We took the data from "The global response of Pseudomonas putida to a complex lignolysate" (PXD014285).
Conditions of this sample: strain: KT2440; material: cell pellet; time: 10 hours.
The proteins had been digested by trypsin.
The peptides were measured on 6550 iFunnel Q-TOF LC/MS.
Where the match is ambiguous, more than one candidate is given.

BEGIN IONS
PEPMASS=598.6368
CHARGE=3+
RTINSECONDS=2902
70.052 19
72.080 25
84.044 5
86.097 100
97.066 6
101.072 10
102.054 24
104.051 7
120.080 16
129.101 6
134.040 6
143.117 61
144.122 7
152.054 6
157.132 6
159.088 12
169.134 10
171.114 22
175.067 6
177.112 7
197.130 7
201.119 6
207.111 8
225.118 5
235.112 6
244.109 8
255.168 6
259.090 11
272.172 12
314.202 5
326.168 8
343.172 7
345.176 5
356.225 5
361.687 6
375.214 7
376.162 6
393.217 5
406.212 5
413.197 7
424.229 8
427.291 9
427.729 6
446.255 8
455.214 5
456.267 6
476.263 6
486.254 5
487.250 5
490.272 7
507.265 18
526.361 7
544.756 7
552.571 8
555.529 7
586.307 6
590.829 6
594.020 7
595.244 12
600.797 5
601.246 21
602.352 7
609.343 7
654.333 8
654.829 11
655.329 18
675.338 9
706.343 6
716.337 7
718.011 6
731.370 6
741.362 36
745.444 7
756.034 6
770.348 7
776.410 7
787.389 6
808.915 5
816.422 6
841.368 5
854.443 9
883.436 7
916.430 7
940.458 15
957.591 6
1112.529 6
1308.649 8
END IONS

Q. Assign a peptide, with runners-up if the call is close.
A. AVSDLPVEEISFNFAR 0.99

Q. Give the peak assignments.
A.
393.217 y3
507.265 y4
654.333 y5
741.362 y6
854.443 y7
427.729 y7^2+
1112.529 y9
1308.649 y11
654.829 y11^2+
171.114 b2
486.254 b5
940.458 b9
375.214 y3-18
143.117 a2
326.168 int. DLP
455.214 int. PVEE
655.329 int. PVEEIS
72.080 imm V
84.044 imm E-18
86.097 imm L/I
102.054 imm E
120.080 imm F
144.122 a2 13C

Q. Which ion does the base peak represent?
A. The peak at m/z 86.097 is imm L/I: the immonium ion of leucine or isoleucine.

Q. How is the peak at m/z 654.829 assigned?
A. Ion y11^2+ is the peak at m/z 654.829: the last 11 residues (PVEEISFNFAR), charge 2+.

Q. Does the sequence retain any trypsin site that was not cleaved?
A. No.

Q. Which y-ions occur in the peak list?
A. y3, y4, y5, y6, y7, y9 and y11.